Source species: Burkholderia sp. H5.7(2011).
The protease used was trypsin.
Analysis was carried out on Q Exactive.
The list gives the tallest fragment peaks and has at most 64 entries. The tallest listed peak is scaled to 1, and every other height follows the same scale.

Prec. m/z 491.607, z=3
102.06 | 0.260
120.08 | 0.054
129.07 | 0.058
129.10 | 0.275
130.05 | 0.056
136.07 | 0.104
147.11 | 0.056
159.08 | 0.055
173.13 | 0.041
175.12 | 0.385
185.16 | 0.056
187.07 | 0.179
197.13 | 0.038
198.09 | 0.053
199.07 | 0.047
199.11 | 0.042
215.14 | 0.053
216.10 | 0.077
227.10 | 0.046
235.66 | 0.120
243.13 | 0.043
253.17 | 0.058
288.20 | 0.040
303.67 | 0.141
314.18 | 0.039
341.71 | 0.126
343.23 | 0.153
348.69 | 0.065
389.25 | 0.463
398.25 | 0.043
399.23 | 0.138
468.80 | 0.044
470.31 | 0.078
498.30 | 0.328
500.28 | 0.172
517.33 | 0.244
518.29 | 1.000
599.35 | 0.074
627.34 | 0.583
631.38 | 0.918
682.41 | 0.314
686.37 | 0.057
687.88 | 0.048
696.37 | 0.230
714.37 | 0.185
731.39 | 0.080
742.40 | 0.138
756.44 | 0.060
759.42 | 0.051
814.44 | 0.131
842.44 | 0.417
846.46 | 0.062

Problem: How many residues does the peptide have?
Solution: A total of 12 residues.

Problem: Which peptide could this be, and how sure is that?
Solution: LREVESQLETLR
ID confidence: 0.99

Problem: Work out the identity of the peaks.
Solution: 102.06 [Imm-E] | 175.12 [y1+] | 197.13 [internal-TL-H2O] | 198.09 [internal-SQ-H2O] | 215.14 [internal-TL] | 216.10 [internal-SQ] | 243.13 [internal-LE] | 253.17 [b2-NH3+] | 288.20 [y2+] | 314.18 [b5++] | 348.69 [b6-H2O++] | 389.25 [y3+] | 399.23 [b3+] | 470.31 [a4+] | 498.30 [b4+] | 500.28 [y4-H2O+] | 518.29 [y4+] | 627.34 [b5+] | 631.38 [y5+] | 696.37 [b6-H2O+] | 714.37 [b6+] | 742.40 [y6-NH3+] | 759.42 [y6+] | 814.44 [a7+] | 842.44 [b7+] | 846.46 [y7+]

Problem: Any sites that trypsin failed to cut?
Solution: 1, located after R2.

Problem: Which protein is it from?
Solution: Chromosome partition protein Smc (smc, A0AAW3N787, Burkholderia ubonensis), residues 265 to 276 (other genes whose proteins hold it: 1).